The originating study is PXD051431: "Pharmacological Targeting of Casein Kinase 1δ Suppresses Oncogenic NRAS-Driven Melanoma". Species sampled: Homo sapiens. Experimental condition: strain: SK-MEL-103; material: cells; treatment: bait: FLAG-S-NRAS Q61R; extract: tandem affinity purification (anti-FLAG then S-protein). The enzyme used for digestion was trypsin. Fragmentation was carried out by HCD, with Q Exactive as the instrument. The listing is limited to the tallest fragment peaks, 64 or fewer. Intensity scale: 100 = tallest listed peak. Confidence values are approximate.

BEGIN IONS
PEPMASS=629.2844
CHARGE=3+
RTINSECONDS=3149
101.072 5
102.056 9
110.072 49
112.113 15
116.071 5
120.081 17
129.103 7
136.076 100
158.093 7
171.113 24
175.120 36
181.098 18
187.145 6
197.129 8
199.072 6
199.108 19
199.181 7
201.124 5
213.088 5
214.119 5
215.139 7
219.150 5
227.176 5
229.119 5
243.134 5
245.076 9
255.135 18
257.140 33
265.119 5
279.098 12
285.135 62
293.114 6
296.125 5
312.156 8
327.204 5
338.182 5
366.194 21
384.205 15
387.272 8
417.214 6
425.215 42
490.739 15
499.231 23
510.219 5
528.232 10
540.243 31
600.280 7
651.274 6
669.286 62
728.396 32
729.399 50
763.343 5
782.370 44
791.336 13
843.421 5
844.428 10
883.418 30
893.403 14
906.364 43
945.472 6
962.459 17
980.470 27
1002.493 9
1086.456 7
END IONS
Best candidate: HFVDEYDPTIEDSYR
Assignment confidence: secure, 99%
Molecular formula: C84H116N20O30
Backbone bonds with an ion: 12 of 14
Measured neutral mass: 1884.831 Da
Cleavage: one end was not made by the enzyme
Order not fixed by the main ion series: H1-F2, E5-Y6
Peak assignments:
175.120 → y1
338.182 → y2
425.215 → y3
540.243 → y4
669.286 → y5
782.370 → y6
883.418 → y7
980.470 → y8
490.739 → y8(2+)
285.135 → b2
384.205 → b3
499.231 → b4
791.336 → b6
906.364 → b7
158.093 → y1-17
651.274 → y5-18
962.459 → y8-18
366.194 → b3-18
1086.456 → b9-18
257.140 → a2
763.343 → a6
171.113 → internal PT-28
181.098 → internal PT-18
187.145 → internal TI-28
197.129 → internal TI-18
199.108 → internal PT
213.088 → internal DP
215.139 → internal TI
243.134 → internal IE
245.076 → internal DE
265.119 → internal EY-28
279.098 → internal YD
293.114 → internal EY
102.056 → Imm-E
110.072 → Imm-H
120.081 → Imm-F
136.076 → Imm-Y